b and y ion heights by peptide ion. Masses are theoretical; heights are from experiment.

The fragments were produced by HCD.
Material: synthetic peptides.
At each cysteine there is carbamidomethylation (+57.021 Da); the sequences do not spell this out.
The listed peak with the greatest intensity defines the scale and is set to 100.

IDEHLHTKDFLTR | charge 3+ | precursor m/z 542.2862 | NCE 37
```text
	175.119|71% "y1"
	229.118|23% "b2"
	276.167|32% "y2"
	389.251|19% "y3"
	495.220|50% "b4"
	509.277|28% "y8(2+)"
	536.319|91% "y4"
	565.819|32% "y9(2+)"
	608.304|9% "b5"
	634.349|31% "y10(2+)"
	651.346|97% "y5"
	698.870|23% "y11(2+)"
	756.384|73% "y12(2+)"
	779.441|50% "y6"
	880.489|85% "y7"
	1017.548|100% "y8"
	1130.632|34% "y9"
```

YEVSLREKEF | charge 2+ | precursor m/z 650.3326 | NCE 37
```text
	166.086|21% "y1"
	293.113|80% "b2"
	392.182|4% "b3"
	423.224|4% "y3"
	504.280|8% "y8(2+)"
	567.793|9% "b9(2+)"
	708.367|12% "y5"
	748.399|3% "b6"
	821.452|14% "y6"
	877.441|5% "b7"
	908.484|86% "y7"
	1005.536|18% "b8"
	1007.552|100% "y8"
	1136.595|39% "y9"
```

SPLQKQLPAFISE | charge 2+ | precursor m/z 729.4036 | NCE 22
```text
	148.060|4% "y1"
	185.092|3% "b2"
	235.092|40% "y2"
	298.176|5% "b3"
	348.177|18% "y3"
	426.235|9% "b4"
	482.285|3% "b9(2+)"
	495.245|7% "y4"
	554.330|4% "b5"
	555.819|68% "b10(2+)"
	566.282|1% "y5"
	612.361|100% "b11(2+)"
	637.361|5% "y11(2+)"
	655.877|36% "b12(2+)"
	663.335|49% "y6"
	682.388|5% "b6"
	685.888|4% "y12(2+)"
	776.419|4% "y7"
	795.472|44% "b7"
	892.525|2% "b8"
	963.562|8% "b9"
	1032.572|4% "y9"
	1110.631|20% "b10"
	1160.631|3% "y10"
	1223.715|13% "b11"
	1273.715|1% "y11"
```

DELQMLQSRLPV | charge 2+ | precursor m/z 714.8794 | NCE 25
```text
	215.139|100% "y2"
	245.077|19% "b2"
	328.223|11% "y3"
	358.161|13% "b3"
	484.324|9% "y4"
	486.219|13% "b4"
	536.303|5% "y9(2+)"
	551.271|23% "b9(2+)"
	571.356|20% "y5"
	592.845|7% "y10(2+)"
	607.814|5% "b10(2+)"
	617.260|12% "b5"
	656.340|3% "b11(2+)"
	699.415|23% "y6"
	730.344|8% "b6"
	812.499|18% "y7"
	858.403|3% "b7"
	943.539|19% "y8"
	945.435|1% "b8"
	1071.598|7% "y9"
	1101.536|10% "b9"
	1184.682|1% "y10"
	1214.620|39% "b10"
```